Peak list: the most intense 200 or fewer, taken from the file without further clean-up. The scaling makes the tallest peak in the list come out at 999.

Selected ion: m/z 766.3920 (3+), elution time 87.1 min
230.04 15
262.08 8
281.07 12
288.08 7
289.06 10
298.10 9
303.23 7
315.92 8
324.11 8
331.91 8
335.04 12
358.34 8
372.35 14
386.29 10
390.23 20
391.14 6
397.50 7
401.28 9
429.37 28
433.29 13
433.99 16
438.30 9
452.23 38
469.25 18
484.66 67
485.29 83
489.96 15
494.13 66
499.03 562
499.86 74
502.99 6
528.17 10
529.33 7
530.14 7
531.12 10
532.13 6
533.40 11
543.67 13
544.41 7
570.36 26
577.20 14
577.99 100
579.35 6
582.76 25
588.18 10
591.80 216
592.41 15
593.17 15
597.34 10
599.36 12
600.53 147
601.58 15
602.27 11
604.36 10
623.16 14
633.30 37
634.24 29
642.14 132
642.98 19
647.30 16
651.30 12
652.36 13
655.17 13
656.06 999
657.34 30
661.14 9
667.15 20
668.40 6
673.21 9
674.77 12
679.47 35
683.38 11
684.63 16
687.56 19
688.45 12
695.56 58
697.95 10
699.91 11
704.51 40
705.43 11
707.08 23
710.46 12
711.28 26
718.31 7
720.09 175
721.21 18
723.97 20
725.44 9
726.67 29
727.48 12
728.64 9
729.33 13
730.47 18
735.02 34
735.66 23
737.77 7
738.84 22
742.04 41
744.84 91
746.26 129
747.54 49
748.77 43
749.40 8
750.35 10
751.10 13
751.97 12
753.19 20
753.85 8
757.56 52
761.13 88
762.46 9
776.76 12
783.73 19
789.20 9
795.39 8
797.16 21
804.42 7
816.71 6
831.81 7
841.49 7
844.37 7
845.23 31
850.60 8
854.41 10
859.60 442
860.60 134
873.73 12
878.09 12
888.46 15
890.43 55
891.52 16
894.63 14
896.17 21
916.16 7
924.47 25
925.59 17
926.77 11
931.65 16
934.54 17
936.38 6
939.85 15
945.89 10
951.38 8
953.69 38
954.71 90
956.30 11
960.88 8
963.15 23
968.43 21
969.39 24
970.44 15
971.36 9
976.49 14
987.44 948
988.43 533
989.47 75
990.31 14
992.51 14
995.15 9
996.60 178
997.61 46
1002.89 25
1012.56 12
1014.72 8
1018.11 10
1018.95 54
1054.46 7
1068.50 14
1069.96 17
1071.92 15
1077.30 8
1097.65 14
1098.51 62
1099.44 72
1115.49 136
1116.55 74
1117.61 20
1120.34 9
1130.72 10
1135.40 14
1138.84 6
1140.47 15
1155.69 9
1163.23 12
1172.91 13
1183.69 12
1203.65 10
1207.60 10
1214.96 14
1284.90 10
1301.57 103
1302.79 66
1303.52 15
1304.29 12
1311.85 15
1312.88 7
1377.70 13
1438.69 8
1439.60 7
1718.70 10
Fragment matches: y3+ at 390.23; y8+ at 890.43; y9+ at 987.44; y9++ at 494.13; y10+ at 1115.49; y11+ at 1301.57; y12++ at 720.09; b2+ at 429.37; b4+ at 633.30; b5+ at 746.26; b6+ at 859.60; b7+ at 996.60; b7++ at 499.03; b8++ at 591.80; b9++ at 656.06; b15++ at 954.71; y9-H2O+ at 969.39; y9-H2O++ at 485.29; y10-NH3+ at 1098.51; y11-H2O++ at 642.14; b10-H2O++ at 695.56; y3+ isotope at 391.14; b6+ isotope at 860.60; y8+ isotope at 891.52; y9-H2O+ isotope at 970.44; y9+ isotope at 988.43; b7+ isotope at 997.61; y10+ isotope at 1116.55
Rank 1: (tmt)-AQGFLLHWQPEGGQEQSR, firm
PTMs: a TMT 6/10/11-plex tag on the N-terminus | Formula: C99[13C]4H154N29[15N]O30 | Calculated monoisotopic mass: 2296.1552 Da | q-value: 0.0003 | From protein: Collagen alpha-1(VII) chain (COL7A1, Q02388) | Residues: 893-910

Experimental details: The origin of the sample is Homo sapiens. Sample details: fraction: 17. The sample was digested using trypsin. Spectra were acquired by CID fragmentation; the instrument was Orbitrap Fusion Lumos. Fragment tolerance: 0.5 m/z.